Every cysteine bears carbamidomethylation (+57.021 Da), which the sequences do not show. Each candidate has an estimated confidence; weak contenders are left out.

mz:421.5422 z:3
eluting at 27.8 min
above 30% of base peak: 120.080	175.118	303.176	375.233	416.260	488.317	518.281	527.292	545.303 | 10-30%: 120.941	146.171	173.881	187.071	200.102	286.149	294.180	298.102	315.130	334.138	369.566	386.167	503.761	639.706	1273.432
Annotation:
- y1, 175.12
- y2, 303.18
- y3, 416.26
- y4, 545.30
- b2, 200.10
- b3, 315.13
- b4, 386.17
- y2-NH3, 286.15
- y4-H2O, 527.29
- b3-NH3, 298.10
- int(DA), 187.07
- int(DAF), 334.14
- imm(F), 120.08
Match: AQDAFNAELQR [99%]
PTMs: none
Formula: C53H83N17O19
Precursor error: -0.3 ppm
Bonds covered: 7 of 10
Neutral mass: 1261.605 Da
Order not shown by the fragments: A1-Q2, F5-A7

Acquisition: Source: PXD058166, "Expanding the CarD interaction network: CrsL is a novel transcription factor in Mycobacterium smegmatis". Source organism: Mycolicibacterium smegmatis. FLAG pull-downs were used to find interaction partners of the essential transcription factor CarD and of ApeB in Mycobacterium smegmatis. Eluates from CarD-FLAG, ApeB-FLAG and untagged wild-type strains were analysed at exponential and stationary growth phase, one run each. The sample: material: cells; genotype: CarD-FLAG; treatment: anhydrotetracycline induction; dose: 1 ng/mL anhydrotetracycline; time: stationary phase (24 h); medium: Middlebrook 7H9 with 0.2% glycerol and 0.05% Tween 80; extract: anti-FLAG immunoprecipitation eluate. The proteins underwent trypsin digestion. Fragmentation: HCD; instrument: Orbitrap Fusion Lumos.